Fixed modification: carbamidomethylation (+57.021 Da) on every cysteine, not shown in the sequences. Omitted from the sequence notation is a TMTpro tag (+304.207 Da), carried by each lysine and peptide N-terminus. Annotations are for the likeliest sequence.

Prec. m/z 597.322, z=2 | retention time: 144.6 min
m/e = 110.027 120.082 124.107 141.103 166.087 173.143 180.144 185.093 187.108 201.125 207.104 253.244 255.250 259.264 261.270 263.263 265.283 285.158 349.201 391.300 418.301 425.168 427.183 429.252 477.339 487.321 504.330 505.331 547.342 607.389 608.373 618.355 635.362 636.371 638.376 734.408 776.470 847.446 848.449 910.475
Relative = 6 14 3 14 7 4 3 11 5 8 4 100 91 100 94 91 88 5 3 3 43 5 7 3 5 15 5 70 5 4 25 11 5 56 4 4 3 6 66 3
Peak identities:
418.301 → b1
505.331 → b2
636.371 → b3
848.449 → b5
487.321 → b2-H2O
618.355 → b3-H2O
477.339 → a2
608.373 → a3
427.183 → int. PDVD
Sequences that fit:
1) ISMPDVDL (0.90)
Calculated monoisotopic mass: 1192.6334 Da
Share of listed intensity explained: 30%
Bonds covered: 4 of 7
Neutral mass: 1192.629 Da
Peptide ends: one end was not made by the enzyme
Stretches of unproven order: P4-D5, V6-L8

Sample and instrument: The sample analysed here came from Cricetulus griseus. Conditions of this sample: run type: fraction series; strain: CHO-K1 GS; material: cells; extract: tryptic peptides, high pH reversed-phase fraction; fraction: fraction 2. Protease used: trypsin. Data were collected on timsTOF Pro.